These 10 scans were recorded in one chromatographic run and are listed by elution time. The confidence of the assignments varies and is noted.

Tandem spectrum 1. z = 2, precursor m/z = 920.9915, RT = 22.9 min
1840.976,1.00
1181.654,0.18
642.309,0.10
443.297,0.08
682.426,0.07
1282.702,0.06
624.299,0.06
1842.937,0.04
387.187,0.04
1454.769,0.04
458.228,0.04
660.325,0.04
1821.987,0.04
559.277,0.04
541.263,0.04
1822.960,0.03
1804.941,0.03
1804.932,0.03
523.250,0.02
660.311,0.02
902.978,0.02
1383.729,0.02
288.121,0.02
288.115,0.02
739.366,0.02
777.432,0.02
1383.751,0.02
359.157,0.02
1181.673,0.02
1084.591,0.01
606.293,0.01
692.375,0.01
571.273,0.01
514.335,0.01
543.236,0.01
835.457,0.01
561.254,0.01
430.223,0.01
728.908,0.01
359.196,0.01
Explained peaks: 443.297 y4, 514.335 y5 +A, 682.426 y7 +PA, 1084.591 y11, 1181.654 y12 +P, 1282.702 y13 +T, 1383.751 y14 +T, 692.375 y14 2+, 1454.769 y15 +A, 777.432 y16 2+ +V, 288.121 b3 +TAD, 387.187 b4 +V, 458.228 b5 +A, 559.277 b6 +T, 660.325 b7 +T, 541.263 b6-H2O, 642.309 b7-H2O, 739.366 b8-H2O, 359.196 a4, 1840.976 precursor
Possible identities:
1) TADVATTPATTEPAAPAKK	favoured, 75%
Observed mass: 1839.968 Da

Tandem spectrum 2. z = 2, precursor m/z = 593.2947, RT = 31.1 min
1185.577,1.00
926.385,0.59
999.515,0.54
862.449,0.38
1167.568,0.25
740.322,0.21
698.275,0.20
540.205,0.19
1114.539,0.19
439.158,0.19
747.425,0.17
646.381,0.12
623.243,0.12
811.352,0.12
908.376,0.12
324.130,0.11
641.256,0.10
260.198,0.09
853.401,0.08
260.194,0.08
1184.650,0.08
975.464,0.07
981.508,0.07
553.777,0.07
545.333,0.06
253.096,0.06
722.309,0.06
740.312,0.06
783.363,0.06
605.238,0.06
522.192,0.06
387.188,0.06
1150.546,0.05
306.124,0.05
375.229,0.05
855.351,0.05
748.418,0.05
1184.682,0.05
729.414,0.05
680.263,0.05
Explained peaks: 260.198 y2 +IK, 375.229 y3 +D, 545.333 y5 +GL, 646.381 y6 +T, 747.425 y7 +T, 862.449 y8 +D, 999.515 y9 +H, 1114.539 y10 +D, 324.130 b3 +ADH, 439.158 b4 +D, 540.205 b5 +T, 641.256 b6 +T, 698.275 b7 +G, 811.352 b8 +L, 926.385 b9 +D, 729.414 y7-H2O, 981.508 y9-H2O, 306.124 b3-H2O, 522.192 b5-H2O, 623.243 b6-H2O, 680.263 b7-H2O, 908.376 b9-H2O, 783.363 a8, 1185.577 precursor, 253.096 int. DH, 387.188 int. TGLD
Possible identities:
1) ADHDTTGLDIK	secure, 99%
Formula: C49H80N14O20; Calculated mass: 1184.5673 Da; Precursor error: +6.3 ppm; Observed mass: 1184.575 Da

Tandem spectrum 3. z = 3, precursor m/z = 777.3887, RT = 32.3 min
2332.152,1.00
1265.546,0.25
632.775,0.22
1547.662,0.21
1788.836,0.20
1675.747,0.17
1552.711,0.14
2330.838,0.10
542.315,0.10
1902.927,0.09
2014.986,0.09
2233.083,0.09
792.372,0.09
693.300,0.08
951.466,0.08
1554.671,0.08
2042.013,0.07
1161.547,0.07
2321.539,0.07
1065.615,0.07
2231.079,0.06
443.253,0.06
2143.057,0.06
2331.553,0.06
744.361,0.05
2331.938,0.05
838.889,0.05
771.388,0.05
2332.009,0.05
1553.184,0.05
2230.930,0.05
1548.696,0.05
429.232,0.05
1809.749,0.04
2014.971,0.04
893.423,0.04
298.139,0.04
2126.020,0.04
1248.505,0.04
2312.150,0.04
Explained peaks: 693.300 y5, 792.372 y6 +V, 893.423 y7 +T, 632.775 y10 2+ +PNC[Carbamidomethyl], 1547.662 y13 +PAD, 1675.747 y14 +K, 1788.836 y15 +I, 951.466 y16 2+ +L, 2014.986 y17 +L, 2231.079 y19 +SQ[Deamidated], 744.361 y19 3+, 429.232 b4, 542.315 b5 +L, 2126.020 y18-H2O, 298.139 b3-H2O, 771.388 precursor-H2O 3+, 443.253 int. SQ[Deamidated]LL
Possible identities:
1) VSQ[Deamidated]LLIKPADPNC[Carbamidomethyl]TVC[Carbamidomethyl]KDDR	probable, 95%
Formula: C97H164N28O34S2; Calculated mass: 2329.1406 Da; Precursor error: +1.6 ppm; Observed mass: 2329.144 Da

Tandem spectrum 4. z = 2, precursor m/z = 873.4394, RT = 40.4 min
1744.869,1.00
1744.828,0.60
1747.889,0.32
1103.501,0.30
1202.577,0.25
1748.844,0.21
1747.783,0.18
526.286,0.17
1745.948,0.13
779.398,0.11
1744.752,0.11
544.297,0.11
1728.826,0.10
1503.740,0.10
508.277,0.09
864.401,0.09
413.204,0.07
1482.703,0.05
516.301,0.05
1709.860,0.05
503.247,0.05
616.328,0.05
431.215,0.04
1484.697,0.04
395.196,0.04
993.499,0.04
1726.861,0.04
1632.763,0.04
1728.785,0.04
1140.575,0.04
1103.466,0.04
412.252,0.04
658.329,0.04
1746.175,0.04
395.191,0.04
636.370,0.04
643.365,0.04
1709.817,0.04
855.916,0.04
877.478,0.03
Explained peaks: 412.252 y4, 1103.501 y10, 1202.577 y11 +V, 658.329 y12 2+ +I, 1503.740 y14 +ST, 431.215 b4, 544.297 b5 +I, 643.365 b6 +V, 413.204 b4-H2O, 526.286 b5-H2O, 1484.697 b14-H2O, 516.301 a5
Possible identities:
1) ELSTIVN[Deamidated]GEEFNPAPK	favoured, 75%
2) ELSTIVNGEEFN[Deamidated]PAPK	outside chance, 5%
The site of the modification is ambiguous.
Observed mass: 1744.864 Da

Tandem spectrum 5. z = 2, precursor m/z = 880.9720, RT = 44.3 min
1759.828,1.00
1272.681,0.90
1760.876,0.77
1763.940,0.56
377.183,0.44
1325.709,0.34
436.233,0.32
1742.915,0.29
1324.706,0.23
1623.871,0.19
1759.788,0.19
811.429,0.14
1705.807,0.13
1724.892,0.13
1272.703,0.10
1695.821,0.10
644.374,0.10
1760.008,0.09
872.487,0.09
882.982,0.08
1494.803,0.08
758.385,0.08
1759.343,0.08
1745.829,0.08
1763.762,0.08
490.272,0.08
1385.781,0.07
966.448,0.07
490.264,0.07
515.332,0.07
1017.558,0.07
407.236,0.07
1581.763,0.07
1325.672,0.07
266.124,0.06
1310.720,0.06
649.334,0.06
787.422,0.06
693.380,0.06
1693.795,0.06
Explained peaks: 515.332 y4, 644.374 y5 +E, 872.487 y7 +LN[Deamidated], 1325.709 y11, 1623.871 y14 +QGL, 266.124 b2 +HQ, 436.233 b4 +GL
Possible identities:
1) HQGLPQEVLN[Deamidated]ENLLR	favoured, 80%
2) HQGLPQ[Deamidated]EVLNENLLR	outside chance, 5%
The site of the modification is ambiguous.
Observed mass: 1759.929 Da

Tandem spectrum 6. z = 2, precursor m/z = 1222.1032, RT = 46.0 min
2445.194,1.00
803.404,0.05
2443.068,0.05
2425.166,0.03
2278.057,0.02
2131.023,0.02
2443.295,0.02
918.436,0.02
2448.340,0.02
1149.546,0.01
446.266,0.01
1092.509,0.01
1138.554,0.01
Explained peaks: 446.266 y4, 803.404 y8, 918.436 y9 +N[Deamidated], 1092.509 b21 2+
Possible identities:
1) ALEYLSSQGLKDGYN[Deamidated]GGGWADLK	uncertain, 55%
Observed mass: 2442.192 Da

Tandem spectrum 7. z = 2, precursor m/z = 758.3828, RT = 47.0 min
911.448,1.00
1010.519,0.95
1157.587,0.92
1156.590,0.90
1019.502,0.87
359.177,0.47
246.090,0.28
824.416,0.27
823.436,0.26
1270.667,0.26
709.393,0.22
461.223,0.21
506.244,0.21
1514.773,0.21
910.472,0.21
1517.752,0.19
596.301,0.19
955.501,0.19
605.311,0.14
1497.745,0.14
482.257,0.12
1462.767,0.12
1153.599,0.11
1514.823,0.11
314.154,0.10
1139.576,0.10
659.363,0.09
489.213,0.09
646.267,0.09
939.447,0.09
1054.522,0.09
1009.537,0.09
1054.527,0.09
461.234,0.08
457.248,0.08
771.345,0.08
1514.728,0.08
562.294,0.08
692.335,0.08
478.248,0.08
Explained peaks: 482.257 y4, 596.301 y5 +N, 709.393 y6 +I, 824.416 y7 +N[Deamidated], 911.448 y8 +S, 1010.519 y9 +V, 1157.587 y10 +F, 1270.667 y11 +I, 246.090 b2 +MN, 359.177 b3 +I, 506.244 b4 +F, 605.311 b5 +V, 692.335 b6 +S, 1139.576 y10-H2O, 489.213 b4-NH3, 478.248 a4
Possible identities:
1) MNIFVSN[Deamidated]INYATK	secure, 98%
Formula: C68H106N16O21S; Calculated mass: 1514.7439 Da; Precursor error: +4.7 ppm; Observed mass: 1514.751 Da

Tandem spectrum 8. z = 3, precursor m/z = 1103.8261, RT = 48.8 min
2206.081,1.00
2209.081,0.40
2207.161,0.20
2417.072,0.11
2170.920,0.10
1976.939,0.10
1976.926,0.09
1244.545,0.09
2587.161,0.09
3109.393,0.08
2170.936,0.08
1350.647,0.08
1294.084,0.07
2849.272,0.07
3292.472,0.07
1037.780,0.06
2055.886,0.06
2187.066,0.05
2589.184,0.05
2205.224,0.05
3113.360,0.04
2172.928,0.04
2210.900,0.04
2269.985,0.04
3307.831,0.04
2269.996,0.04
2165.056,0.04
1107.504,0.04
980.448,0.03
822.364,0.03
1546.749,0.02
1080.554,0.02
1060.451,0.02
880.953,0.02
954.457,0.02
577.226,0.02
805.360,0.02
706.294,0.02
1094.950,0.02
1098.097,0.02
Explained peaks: 1107.504 y10, 1350.647 y12 +DK, 2055.886 y18, 2170.920 y19 +D, 2269.985 y20 +V, 2417.072 y21 +F, 1244.545 y22 2+ +A, 2587.161 y23 +V, 1294.084 y23 2+, 2849.272 y25 +N[Deamidated]F, 3109.393 y27 +ME, 822.364 b7, 805.360 b7-NH3
Possible identities:
1) TVMEN[Deamidated]FVAFVDKC[Carbamidomethyl]C[Carbamidomethyl]AADDKEAC[Carbamidomethyl]FAVEGPK	favoured, 75%
Observed mass: 3308.456 Da

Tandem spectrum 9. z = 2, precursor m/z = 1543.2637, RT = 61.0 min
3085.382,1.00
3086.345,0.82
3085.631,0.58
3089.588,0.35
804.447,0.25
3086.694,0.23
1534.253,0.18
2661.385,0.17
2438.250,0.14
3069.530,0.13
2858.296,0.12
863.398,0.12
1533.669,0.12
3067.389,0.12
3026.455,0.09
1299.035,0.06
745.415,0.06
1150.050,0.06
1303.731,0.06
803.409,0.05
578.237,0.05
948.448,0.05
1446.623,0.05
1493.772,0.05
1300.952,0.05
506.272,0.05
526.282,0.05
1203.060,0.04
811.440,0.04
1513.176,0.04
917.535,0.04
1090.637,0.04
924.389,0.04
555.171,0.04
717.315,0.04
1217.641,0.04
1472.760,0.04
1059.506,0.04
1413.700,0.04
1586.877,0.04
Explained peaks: 804.447 y8, 917.535 y9 +I, 1586.877 y17, 2661.385 y27, 863.398 b7, 1534.253 precursor-H2O 2+
Possible identities:
1) M[Oxidation]NYPVIEYQ[Deamidated]TN[Deamidated]GANVAAAATAIGGDLLTTK	uncertain, 40%
2) M[Oxidation]NYPVIEYQTN[Deamidated]GANVAAAATAIGGDLLTTK as its M+1 isotope	outside chance, 10%
A deamidated peptide is hard to tell from a heavier isotope of the unmodified one.
Observed mass: 3084.513 Da

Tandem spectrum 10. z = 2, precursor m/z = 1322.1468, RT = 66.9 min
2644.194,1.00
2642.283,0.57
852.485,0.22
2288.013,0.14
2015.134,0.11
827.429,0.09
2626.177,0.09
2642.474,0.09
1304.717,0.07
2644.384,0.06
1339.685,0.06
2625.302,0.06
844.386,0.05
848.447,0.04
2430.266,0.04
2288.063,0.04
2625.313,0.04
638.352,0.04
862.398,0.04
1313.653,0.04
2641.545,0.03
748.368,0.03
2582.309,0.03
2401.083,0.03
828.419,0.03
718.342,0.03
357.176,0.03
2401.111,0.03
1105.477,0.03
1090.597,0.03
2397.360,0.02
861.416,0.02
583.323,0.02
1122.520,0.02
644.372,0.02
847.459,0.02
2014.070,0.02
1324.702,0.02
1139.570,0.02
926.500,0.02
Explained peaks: 644.372 y6, 848.447 y8 +GF, 1090.597 y10 +EL, 1304.717 y12 +LT, 861.416 b8, 1122.520 b10 +NF, 844.386 b8-NH3, 1105.477 b10-NH3
Possible identities:
1) ATFDVNNVNFTDLTELGFLDTPAK as its M+1 isotope	uncertain, 40%
2) ATFDVNNVN[Deamidated]FTDLTELGFLDTPAK	outside chance, 15%
3) ATFDVN[Deamidated]NVNFTDLTELGFLDTPAK	outside chance, 10%
4) ATFDVNN[Deamidated]VNFTDLTELGFLDTPAK	outside chance, 10%
Observed mass: 2642.279 Da (M+1 peak)

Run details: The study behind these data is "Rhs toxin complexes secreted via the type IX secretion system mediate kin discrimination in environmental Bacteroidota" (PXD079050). Sample origin: Chryseobacterium nematophagum. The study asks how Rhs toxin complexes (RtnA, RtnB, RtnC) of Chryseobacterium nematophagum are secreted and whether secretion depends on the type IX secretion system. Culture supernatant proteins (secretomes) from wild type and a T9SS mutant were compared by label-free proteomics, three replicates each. The sample: material: culture supernatant (secreted proteins); time: overnight culture; extract: TCA precipitation. Enzymatic digestion was performed using trypsin. For these measurements the instrument was timsTOF HT.